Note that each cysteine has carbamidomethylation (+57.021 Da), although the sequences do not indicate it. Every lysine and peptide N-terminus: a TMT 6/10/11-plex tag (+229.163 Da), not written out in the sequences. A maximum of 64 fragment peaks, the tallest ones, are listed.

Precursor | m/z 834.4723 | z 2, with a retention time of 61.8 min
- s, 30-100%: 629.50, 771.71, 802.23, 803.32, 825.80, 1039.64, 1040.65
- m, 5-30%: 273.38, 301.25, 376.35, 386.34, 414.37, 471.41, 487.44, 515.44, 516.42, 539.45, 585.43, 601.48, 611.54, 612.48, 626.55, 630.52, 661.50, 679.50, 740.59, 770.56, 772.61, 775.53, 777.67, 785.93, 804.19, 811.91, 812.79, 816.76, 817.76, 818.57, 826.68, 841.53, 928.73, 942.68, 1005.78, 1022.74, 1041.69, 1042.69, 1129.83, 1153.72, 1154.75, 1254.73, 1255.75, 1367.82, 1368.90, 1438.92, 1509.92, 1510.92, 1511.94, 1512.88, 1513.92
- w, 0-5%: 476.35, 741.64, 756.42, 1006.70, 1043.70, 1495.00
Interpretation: ALTNPTTNSYK, probability 0.99
Modifications: only the fixed ones; Elemental formula: C68[13C]8H124N16[15N]2O23; Error: +0.3 ppm; Share of listed intensity explained: 53%; Bond coverage: 10 of 10; Observed mass: 1666.930 Da; Cleavage: one end was not made by the enzyme
Ions assigned: 273.38 is a1, 301.25 is b1, 376.35 is y1, 386.34 is a2, 414.37 is b2, 487.44 is a3, 515.44 is b3, 516.42 is b3 isotope, 539.45 is y2, 601.48 is a4, 611.54 is b4-H2O, 626.55 is y3, 629.50 is b4, 630.52 is b4 isotope, 740.59 is y4, 741.64 is y4 isotope, 825.80 is p-H2O^2, 841.53 is y5, 928.73 is b7, 942.68 is y6, 1022.74 is y7-NH3, 1039.64 is y7, 1040.65 is y7 isotope, 1042.69 is b8, 1043.70 is b8 isotope, 1129.83 is b9, 1153.72 is y8, 1154.75 is y8 isotope, 1254.73 is y9, 1255.75 is y9 isotope, 1367.82 is y10, 1368.90 is y10 isotope

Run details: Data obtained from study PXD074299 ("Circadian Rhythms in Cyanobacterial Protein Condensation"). The sample analysed here came from Synechococcus elongatus PCC 7942 = FACHB-805. Recorded for this sample: strain: PCC 7942; time: dusk; extract: insoluble pellet fraction. Protein cleavage by trypsin. Mass spectrometer: Orbitrap Fusion Lumos. Fragmentation method: CID. Low-resolution MS/MS; allow 0.5 m/z on fragment masses.